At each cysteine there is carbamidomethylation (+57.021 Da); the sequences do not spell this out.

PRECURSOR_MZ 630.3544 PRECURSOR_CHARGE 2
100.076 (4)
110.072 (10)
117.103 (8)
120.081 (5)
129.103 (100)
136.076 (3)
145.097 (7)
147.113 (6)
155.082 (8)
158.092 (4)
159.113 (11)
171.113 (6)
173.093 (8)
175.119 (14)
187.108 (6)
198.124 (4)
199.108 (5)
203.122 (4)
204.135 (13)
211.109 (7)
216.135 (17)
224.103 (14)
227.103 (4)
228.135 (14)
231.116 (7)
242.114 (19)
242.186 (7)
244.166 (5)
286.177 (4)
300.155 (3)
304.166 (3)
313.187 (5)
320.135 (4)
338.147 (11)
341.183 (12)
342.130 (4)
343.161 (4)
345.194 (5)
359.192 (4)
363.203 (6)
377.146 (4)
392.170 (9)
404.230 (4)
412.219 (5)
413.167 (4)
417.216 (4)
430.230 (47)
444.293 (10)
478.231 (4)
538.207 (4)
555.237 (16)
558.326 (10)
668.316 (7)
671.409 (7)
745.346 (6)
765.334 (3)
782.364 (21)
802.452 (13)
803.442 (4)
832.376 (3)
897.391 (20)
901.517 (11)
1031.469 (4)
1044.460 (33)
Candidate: ATSVVMLKPEGK (99%)
Modified residues: none | Calculated mass: 1258.6955 Da | Intensity explained: 45% | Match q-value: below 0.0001 | Protein: H/ACA ribonucleoprotein complex subunit 2 (NCU08951, Q1K6L4) | Protein positions: 176-187 | Species: Neurospora crassa
Labelled peaks: 147.11: y1 +K | 204.14: y2 +G | 430.23: y4 +PE | 558.33: y5 +K | 671.41: y6 +L | 802.45: y7 +M | 901.52: y8 +V | 173.09: b2 +AT | 359.19: b4 +SV | 129.10: y1-H2O | 187.11: y2-NH3 | 412.22: y4-H2O | 155.08: b2-H2O | 242.11: b3-H2O | 341.18: b4-H2O | 145.10: a2 | 286.18: int(SVV) | 417.22: int(SVVM)

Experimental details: The sample analysed here came from Neurospora crassa. Protease used: trypsin. MS used: Q Exactive.